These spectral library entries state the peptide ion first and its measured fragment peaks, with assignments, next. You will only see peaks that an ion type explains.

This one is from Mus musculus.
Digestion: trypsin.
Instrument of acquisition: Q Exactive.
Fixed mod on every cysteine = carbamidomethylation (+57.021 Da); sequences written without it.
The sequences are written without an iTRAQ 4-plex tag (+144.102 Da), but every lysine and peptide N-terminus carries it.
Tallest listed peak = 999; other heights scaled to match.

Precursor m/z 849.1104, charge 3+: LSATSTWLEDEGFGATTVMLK
1. 120.081,707 immonium F
2. 145.109,216 whole tag
3. 159.091,733 immonium W
4. 227.066,116 int. ED-H2O
5. 243.133,132 int. LE
6. 245.076,264 int. ED
7. 258.193,152 b1
8. 262.119,117 int. GFG
9. 291.214,999 y1
10. 388.267,177 a3
11. 404.298,650 y2
12. 416.263,282 b3
13. 499.300,330 b4-H2O
14. 517.311,326 b4
15. 535.339,834 y3
16. 586.333,277 b5-H2O
17. 604.341,231 b5
18. 634.409,343 y4
19. 687.380,922 b6-H2O
20. 705.390,465 b6
21. 735.455,246 y5
22. 836.505,272 y6
23. 863.475,156 a7
24. 873.462,200 b7-H2O
25. 891.467,244 b7
26. 964.562,377 y8
27. 1004.556,124 b8
28. 1133.603,122 b9
29. 1168.648,135 y10
Match confidence: 99%